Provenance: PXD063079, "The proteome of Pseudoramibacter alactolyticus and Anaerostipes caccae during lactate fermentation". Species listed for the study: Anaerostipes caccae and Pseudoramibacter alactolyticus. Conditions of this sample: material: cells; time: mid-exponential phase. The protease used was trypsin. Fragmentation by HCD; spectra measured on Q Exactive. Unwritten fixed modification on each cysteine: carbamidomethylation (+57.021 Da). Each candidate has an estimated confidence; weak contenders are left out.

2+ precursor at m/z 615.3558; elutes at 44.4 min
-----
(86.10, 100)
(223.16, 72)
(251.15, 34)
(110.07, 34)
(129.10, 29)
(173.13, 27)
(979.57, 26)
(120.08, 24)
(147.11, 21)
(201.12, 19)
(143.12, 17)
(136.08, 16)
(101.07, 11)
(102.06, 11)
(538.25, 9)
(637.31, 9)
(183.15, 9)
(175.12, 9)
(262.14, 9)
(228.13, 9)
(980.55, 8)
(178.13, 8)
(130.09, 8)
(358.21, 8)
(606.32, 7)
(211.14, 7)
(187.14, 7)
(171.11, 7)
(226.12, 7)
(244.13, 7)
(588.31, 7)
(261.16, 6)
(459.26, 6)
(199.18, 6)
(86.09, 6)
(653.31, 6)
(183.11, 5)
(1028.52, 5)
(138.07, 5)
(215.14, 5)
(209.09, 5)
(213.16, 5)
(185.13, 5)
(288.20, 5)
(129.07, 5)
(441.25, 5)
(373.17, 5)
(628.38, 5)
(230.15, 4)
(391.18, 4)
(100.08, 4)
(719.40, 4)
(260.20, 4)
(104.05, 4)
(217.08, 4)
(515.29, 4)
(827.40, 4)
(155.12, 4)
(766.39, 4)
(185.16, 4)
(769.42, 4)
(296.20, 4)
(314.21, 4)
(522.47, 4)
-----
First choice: HIPIFTFINK, probability 0.90
Theoretical neutral mass: 1228.6968 Da | Precursor mass error: +0.2 ppm | Intensity explained: 56% | Backbone bonds with an ion: 4 of 9 | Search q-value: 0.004 | Precursor neutral mass: 1228.697 Da | Residues whose order the peaks leave open: H1-I2, P3-I4, F5-I8
Fragment annotation:
86.10,Imm-L/I
110.07,Imm-H
120.08,Imm-F
129.10,y1-H2O
130.09,y1-NH3
147.11,y1
183.15,int(IP-CO)
211.14,int(IP)
223.16,a2
228.13,int(IN)
244.13,y2-NH3
251.15,b2
261.16,y2
358.21,int(PIF)
459.26,int(PIFT)
769.42,y6
979.57,y8